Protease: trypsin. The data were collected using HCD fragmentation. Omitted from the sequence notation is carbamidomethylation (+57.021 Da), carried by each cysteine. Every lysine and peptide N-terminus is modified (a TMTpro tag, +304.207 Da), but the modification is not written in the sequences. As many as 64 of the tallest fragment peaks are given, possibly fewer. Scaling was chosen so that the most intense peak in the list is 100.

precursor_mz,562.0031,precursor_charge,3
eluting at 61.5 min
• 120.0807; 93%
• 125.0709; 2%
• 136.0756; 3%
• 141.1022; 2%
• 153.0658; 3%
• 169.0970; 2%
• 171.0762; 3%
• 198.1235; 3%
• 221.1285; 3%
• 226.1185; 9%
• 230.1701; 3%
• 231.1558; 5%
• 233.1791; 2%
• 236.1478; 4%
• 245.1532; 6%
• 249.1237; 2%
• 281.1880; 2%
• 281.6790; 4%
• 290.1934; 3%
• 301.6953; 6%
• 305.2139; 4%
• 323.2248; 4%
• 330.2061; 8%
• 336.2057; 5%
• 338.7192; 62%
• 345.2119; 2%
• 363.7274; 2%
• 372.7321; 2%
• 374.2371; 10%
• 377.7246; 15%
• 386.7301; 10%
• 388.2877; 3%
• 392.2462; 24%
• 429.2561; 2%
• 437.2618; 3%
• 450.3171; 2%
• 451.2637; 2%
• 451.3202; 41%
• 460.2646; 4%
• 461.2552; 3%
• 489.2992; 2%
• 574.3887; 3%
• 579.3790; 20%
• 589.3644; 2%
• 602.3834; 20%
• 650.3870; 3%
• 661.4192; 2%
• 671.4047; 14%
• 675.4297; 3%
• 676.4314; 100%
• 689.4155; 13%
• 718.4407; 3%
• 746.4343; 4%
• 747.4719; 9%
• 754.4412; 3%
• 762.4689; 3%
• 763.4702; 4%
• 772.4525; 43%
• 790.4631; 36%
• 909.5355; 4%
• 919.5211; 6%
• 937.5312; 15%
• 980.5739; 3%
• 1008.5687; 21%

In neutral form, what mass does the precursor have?
1682.987 Da, obtained as 3 × (m/z − 1.00728).

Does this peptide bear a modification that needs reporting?
No, there is none to report.

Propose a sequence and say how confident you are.
SPLSTFAPQK
Confidence: 99%

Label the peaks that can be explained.
y3: 676.4314
imm(F): 120.0807
y3²⁺: 338.7192
b5-H2O: 772.4525
y1: 451.3202
b5: 790.4631
b1: 392.2462
b7: 1008.5687
b3: 602.3834
y2: 579.3790
b6: 937.5312
b4-H2O: 671.4047
b4: 689.4155
y4²⁺: 374.2371
PQ internal: 226.1185
y4: 747.4719
y3-NH3²⁺: 330.2061
b6-H2O: 919.5211
whole tag: 305.2139
a6: 909.5355
y2-NH3²⁺: 281.6790
a3: 574.3887
a5: 762.4689
PQ-CO internal: 198.1235
y2²⁺: 290.1934
TF-CO internal: 221.1285
a7: 980.5739
AP-CO internal: 141.1022
TF internal: 249.1237
AP internal: 169.0970
a4: 661.4192
b2: 489.2992

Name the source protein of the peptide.
Protocadherin 9 (Pcdh9, F8VPK8), residues 1156 to 1165.

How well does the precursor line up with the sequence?
The theoretical m/z is 562.0024, which gives an error of +1.3 ppm.

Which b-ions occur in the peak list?
b1, b2, b3, b4, b5, b6 and b7.

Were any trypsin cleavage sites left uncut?
No, none.